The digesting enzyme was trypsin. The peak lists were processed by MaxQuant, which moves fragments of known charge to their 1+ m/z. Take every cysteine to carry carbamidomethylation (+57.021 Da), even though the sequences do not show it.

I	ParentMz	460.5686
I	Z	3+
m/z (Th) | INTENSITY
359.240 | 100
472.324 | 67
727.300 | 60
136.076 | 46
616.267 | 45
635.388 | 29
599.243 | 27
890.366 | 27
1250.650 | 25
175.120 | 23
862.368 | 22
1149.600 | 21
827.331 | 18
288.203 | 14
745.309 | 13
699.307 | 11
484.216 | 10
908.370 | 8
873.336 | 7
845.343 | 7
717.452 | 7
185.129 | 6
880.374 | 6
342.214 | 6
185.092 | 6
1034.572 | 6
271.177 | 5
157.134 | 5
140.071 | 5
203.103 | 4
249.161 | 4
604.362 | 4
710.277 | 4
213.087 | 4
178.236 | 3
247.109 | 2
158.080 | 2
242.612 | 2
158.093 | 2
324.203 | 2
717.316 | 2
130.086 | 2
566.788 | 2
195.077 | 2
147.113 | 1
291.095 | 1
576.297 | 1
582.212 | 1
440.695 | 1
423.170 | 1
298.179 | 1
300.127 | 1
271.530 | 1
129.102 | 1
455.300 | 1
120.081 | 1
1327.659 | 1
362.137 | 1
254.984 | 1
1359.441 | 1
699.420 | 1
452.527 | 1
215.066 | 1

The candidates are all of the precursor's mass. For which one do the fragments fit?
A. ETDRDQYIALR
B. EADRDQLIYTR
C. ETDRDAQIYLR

Option A.

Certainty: 0.99
Ions assigned:
m/z 136.076: Y immonium
m/z 157.134: int(IA-28)
m/z 158.093: y1-17
m/z 175.120: y1
m/z 185.129: int(IA)
m/z 203.103: a2
m/z 213.087: b2-18
m/z 242.612: b4-18^2
m/z 271.177: y2-17
m/z 288.203: y2
m/z 300.127: b5-18^2
m/z 342.214: y3-17
m/z 359.240: y3
m/z 455.300: y4-17
m/z 472.324: y4
m/z 484.216: b4-18
m/z 566.788: y9-17^2
m/z 599.243: b5-18
m/z 635.388: y5
m/z 717.316: a6
m/z 727.300: b6-18
m/z 745.309: b6
m/z 880.374: a7
m/z 890.366: b7-18
m/z 908.370: b7
m/z 1034.572: y8
m/z 1149.600: y9
m/z 1250.650: y10